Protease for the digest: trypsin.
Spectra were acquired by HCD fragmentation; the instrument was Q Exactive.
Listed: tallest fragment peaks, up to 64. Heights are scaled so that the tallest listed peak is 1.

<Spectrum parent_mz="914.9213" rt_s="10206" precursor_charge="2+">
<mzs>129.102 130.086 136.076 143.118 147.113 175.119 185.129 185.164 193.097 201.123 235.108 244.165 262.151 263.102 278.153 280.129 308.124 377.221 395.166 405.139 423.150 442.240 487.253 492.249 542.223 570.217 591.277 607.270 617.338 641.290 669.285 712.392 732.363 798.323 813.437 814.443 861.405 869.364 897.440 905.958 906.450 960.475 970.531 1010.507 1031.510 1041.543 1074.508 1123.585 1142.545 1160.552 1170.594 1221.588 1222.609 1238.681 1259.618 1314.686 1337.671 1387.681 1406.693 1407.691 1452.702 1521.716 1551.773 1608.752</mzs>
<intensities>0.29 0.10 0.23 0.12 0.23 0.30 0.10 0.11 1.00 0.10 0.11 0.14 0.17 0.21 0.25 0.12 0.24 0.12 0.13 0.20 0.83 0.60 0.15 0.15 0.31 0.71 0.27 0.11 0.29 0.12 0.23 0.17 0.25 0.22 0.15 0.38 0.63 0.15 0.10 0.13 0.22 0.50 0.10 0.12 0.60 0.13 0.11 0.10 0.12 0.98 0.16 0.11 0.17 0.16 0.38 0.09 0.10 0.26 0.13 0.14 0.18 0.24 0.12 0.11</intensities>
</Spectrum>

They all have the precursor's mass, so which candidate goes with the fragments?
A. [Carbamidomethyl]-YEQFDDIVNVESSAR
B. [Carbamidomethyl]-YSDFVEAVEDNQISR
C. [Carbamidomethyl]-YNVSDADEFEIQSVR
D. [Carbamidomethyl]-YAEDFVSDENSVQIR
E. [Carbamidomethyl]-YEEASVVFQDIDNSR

Choice B ([Carbamidomethyl]-YSDFVEAVEDNQISR). Totals of matched b and y ions: 2 for A, 18 for B, 2 for C, 4 for D and 3 for E.

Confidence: good, 90%
Assigned peaks:
| m/z | ion |
|---|---|
| 175.119 | y1 |
| 262.151 | y2 |
| 617.338 | y5 |
| 732.363 | y6 |
| 861.405 | y7 |
| 960.475 | y8 |
| 1031.510 | y9 |
| 1160.552 | y10 |
| 1259.618 | y11 |
| 1406.693 | y12 |
| 1521.716 | y13 |
| 1608.752 | y14 |
| 308.124 | b2 |
| 423.150 | b3 |
| 570.217 | b4 |
| 669.285 | b5 |
| 798.323 | b6 |
| 869.364 | b7 |
| 1142.545 | y10-H2O |
| 405.139 | b3-H2O |
| 193.097 | a1 |
| 280.129 | a2 |
| 542.223 | a4 |
| 641.290 | a5 |
| 201.123 | int. IS |
| 235.108 | int. DF-CO |
| 263.102 | int. DF |
| 136.076 | immonium Y |
| 1407.691 | y12 13C |